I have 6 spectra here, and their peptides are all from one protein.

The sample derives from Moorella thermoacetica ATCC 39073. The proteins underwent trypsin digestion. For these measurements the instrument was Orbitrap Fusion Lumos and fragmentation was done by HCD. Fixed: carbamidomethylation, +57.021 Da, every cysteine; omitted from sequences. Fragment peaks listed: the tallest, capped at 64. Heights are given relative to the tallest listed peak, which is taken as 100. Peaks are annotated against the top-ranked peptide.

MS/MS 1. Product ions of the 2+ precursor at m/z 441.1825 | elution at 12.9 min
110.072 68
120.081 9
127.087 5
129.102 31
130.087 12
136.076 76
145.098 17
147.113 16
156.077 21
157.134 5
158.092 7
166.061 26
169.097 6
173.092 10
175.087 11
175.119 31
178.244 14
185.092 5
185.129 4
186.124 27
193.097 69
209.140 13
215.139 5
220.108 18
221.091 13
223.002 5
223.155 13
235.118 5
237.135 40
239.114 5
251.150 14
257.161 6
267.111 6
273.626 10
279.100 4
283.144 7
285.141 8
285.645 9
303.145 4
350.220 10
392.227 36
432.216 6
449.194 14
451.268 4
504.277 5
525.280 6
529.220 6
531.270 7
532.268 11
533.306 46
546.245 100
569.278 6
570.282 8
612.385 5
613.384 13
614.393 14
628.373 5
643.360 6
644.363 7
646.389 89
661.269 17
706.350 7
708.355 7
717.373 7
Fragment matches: 175.12 y1 +R, 449.19 y3 +NC, 546.25 y4 +P, 273.63 y4++, 661.27 y5 +D, 221.09 b2 +GY, 158.09 y1-NH3, 529.22 y4-NH3, 193.10 a2, 136.08 imm. Y
Putative peptide: GYDPNCR (confidence 95%)
Likely also present: VHLTSAVR, 2+, precursor 441.76. Ions: 237.14 b2, 350.22 b3, 451.27 b4, 533.31 y5, 646.39 y6

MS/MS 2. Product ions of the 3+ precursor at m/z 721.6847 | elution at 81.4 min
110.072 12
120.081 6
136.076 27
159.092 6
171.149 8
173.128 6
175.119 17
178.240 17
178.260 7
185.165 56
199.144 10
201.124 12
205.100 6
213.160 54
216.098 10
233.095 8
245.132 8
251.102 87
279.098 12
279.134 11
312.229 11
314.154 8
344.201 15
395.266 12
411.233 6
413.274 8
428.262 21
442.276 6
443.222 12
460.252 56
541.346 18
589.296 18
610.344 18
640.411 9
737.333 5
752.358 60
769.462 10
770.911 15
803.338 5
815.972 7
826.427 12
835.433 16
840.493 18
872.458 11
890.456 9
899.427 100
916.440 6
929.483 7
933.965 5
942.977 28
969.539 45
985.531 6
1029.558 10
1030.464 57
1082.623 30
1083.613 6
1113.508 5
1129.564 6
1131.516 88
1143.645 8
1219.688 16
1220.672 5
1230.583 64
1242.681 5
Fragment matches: 175.12 y1 +R, 428.26 y4 +GPV, 541.35 y5 +L, 640.41 y6 +V, 769.46 y7 +E, 840.49 y8 +A, 969.54 y9 +E, 1082.62 y10 +I, 1219.69 y11 +H, 610.34 y11++, 770.91 y14++ +TGY, 835.43 y15++ +E, 942.98 y17++ +SQ, 279.10 b2 +DY, 411.23 y4-NH3, 826.43 y15-H2O++, 890.46 y16-H2O++, 933.97 y17-H2O++, 803.34 b14-NH3++, 251.10 a2, 110.07 imm. H, 136.08 imm. Y
Putative peptide: DYSQETGYHIEAEVLGPVR (confidence 99%)
Likely also present: LVVTMFYEPSTR, 2+, precursor 721.87. Ions: 213.16 b2, 312.23 b3, 413.27 b4, 460.25 y4, 589.30 y5, 752.36 y6, 899.43 y7, 1030.46 y8, 1131.52 y9, 1230.58 y10

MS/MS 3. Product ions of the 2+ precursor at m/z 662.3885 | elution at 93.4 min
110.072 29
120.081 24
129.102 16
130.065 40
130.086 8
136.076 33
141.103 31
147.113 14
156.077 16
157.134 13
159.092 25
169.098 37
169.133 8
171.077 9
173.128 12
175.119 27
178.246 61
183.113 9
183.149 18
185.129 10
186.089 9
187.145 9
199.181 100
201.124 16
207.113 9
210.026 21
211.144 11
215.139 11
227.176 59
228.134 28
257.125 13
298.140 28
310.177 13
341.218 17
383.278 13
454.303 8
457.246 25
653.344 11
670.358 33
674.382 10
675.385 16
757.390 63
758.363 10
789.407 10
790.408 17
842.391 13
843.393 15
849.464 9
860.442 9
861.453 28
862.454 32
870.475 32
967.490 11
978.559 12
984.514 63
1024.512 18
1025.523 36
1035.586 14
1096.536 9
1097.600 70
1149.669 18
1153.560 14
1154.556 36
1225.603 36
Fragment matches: 147.11 y1 +K, 310.18 y2 +Y, 457.25 y3 +F, 670.36 y6 +GGV, 757.39 y7 +S, 870.48 y8 +L, 984.51 y9 +N, 1097.60 y10 +I, 227.18 b2 +LI, 454.30 b4 +IN, 129.10 y1-H2O, 130.09 y1-NH3, 967.49 y9-NH3, 199.18 a2, 341.22 IIN internal, 120.08 imm. F, 136.08 imm. Y
Putative peptide: LIINLSGGVFYK (confidence 99%)

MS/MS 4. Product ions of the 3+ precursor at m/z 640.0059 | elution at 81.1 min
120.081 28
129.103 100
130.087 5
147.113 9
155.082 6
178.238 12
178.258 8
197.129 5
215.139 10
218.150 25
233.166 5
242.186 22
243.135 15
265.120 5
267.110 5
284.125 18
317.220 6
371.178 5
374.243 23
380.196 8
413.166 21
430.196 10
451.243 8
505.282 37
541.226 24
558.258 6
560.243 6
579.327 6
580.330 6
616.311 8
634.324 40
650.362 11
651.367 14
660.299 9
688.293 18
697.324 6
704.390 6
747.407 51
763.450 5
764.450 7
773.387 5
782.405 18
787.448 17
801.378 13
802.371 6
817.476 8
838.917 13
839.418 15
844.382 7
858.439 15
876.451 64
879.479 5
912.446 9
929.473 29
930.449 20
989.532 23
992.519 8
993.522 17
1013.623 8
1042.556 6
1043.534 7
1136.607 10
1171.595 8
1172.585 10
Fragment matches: 147.11 y1 +K, 218.15 y2 +A, 317.22 y3 +V, 374.24 y4 +G, 505.28 y5 +M, 634.32 y6 +E, 747.41 y7 +L, 876.45 y8 +E, 989.53 y9 +L, 1136.61 y10 +F, 838.92 y15++, 242.19 b2 +LK, 782.41 b7, 929.47 b8 +F, 1042.56 b9 +L, 1171.60 b10 +E, 129.10 y1-H2O, 130.09 y1-NH3, 616.31 y6-H2O, 858.44 y8-H2O, 912.45 b8-NH3, 155.08 PG internal, 215.14 LE-CO internal, 243.14 LE internal, 284.13 PGE internal, 413.17 PGEE internal, 541.23 PGEEQ internal, 688.29 PGEEQF internal, 120.08 imm. F, 839.42 y15++ isotope
Putative peptide: LKPGEEQFLELEMGVAK (confidence 99%)
Likely also present: DGINDIAFTVGR, 2+, precursor 639.33. Ions: 579.33 y5, 650.36 y6, 763.45 y7, 992.52 y9

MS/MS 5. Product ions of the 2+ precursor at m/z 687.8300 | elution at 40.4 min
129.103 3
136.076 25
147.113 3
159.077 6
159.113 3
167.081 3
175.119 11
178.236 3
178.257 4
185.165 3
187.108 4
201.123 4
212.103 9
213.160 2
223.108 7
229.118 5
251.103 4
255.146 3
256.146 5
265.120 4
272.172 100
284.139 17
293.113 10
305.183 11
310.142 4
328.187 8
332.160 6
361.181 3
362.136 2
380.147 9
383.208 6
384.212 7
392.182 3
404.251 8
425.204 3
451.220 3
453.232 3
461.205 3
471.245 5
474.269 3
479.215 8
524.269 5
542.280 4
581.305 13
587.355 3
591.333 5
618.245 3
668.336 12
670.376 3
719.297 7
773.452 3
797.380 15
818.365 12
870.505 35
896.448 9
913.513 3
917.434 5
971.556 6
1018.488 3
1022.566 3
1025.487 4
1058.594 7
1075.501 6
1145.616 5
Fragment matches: 175.12 y1 +R, 272.17 y2 +P, 581.31 y5 +PPD, 668.34 y6 +S, 797.38 y7 +E, 896.45 y8 +V, 1025.49 y9 +E, 187.11 b2 +VS, 479.22 b4 +YE, 255.15 y2-NH3, 332.16 b3-H2O, 461.21 b4-H2O, 159.11 a2, 451.22 a4, 201.12 EV-CO internal, 223.11 SY-CO internal, 229.12 EV internal, 251.10 SY internal, 265.12 YE-CO internal, 293.11 YE internal, 310.14 PPD internal, 362.14 SYE-H2O internal, 380.15 SYE internal, 392.18 YEV internal, 136.08 imm. Y
Putative peptide: VSYEVESPPDPR (confidence 99%)

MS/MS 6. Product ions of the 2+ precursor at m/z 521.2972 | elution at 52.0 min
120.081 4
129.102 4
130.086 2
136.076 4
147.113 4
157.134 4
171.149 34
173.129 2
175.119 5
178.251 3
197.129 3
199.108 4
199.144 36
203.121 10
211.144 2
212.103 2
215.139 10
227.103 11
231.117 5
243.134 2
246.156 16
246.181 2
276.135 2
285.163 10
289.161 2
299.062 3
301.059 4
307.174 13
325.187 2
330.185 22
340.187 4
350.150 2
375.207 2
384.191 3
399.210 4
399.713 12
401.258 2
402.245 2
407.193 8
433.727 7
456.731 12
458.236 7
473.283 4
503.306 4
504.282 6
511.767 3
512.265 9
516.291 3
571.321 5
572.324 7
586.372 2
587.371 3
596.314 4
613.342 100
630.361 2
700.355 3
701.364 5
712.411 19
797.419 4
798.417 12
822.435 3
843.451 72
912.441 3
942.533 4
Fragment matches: 175.12 y1 +R, 289.16 y3 +GG, 402.25 y4 +L, 516.29 y5 +N, 613.34 y6 +P, 307.17 y6++, 712.41 y7 +V, 843.45 y8 +M, 199.14 b2 +VV, 330.19 b3 +M, 596.31 y6-NH3, 171.15 a2, 197.13 VP internal, 203.12 VM-CO internal, 212.10 PN internal, 231.12 VM internal, 325.19 PNL internal
Putative peptide: VVMVPNLGGR (confidence 99%)
Likely also present: ELPELPDAR, 2+, precursor 520.28. Ions: 243.13 b2, 246.16 y2, 340.19 b3, 458.24 y4, 571.32 y5, 797.42 y7

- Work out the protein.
  DUF4380 domain-containing protein (Moth_2023, Q2RGX0).

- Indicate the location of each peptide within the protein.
  VVMVPNLGGR (27-36), VSYEVESPPDPR (119-130), GYDPNCR (181-187), DYSQETGYHIEAEVLGPVR (289-307), LKPGEEQFLELEMGVAK (309-325), LIINLSGGVFYK (352-363).

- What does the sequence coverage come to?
  Of 430 residues, they cover 77 (18%).